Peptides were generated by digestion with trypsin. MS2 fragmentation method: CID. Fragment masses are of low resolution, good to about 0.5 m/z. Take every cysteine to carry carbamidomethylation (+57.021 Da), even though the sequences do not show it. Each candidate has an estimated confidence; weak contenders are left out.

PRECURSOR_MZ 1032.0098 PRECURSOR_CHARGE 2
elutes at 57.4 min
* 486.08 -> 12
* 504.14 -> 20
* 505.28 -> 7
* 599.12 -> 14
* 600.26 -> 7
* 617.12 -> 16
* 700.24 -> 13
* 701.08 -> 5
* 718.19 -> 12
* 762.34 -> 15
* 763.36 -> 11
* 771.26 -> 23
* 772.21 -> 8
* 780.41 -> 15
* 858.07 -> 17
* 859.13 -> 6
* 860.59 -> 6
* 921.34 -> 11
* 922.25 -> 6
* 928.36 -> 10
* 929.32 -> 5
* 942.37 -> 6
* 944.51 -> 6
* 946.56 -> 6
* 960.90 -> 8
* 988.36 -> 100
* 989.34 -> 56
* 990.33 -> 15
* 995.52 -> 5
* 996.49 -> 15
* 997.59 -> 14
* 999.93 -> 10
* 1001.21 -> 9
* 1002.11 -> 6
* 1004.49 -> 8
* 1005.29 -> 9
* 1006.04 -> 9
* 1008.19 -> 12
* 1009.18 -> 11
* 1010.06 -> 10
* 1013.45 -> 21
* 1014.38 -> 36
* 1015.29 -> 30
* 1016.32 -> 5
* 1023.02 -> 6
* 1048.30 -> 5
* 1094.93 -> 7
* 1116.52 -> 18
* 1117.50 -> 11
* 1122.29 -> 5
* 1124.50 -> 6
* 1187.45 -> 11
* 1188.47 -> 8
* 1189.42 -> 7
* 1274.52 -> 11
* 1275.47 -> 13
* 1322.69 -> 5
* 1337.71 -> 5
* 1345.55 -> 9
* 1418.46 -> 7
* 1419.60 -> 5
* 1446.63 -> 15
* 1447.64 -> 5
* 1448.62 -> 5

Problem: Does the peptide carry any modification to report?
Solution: Reportable modification: yes; acetylation on the N-terminus.

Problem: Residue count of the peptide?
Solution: It contains 18 residues.

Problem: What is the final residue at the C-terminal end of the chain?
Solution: Arginine (R)

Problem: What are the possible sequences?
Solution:
#1 [Acetyl]-MNTDITASAKPEYPVIDR [99%]

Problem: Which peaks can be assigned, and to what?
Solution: b4-18 at 486.08, b4 at 504.14, b4 isotope at 505.28, b5-18 at 599.12, b5-18 isotope at 600.26, b5 at 617.12, b6-18 at 700.24, b6 at 718.19, y6 at 762.34, b7-18 at 771.26, y14(2+) at 780.41, y8 at 988.36, y8 isotope at 989.34, precursor-18(2+) at 1023.02, y9 at 1116.52, y9 isotope at 1117.50, y10 at 1187.45, y10 isotope at 1188.47, y11 at 1274.52, y12 at 1345.55, y13 at 1446.63

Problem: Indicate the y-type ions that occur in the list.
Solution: y6, y8, y9, y10, y11, y12, y13 and y14.

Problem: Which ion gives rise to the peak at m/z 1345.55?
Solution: Ion: y12. m/z: 1345.55. Corresponds to the last 12 residues (ASAKPEYPVIDR), charge 1+.

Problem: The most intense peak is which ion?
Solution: Peak at m/z 988.36, assigned y8: the last 8 residues (PEYPVIDR), charge 1+.

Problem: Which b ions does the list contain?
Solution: b4, b5 and b6.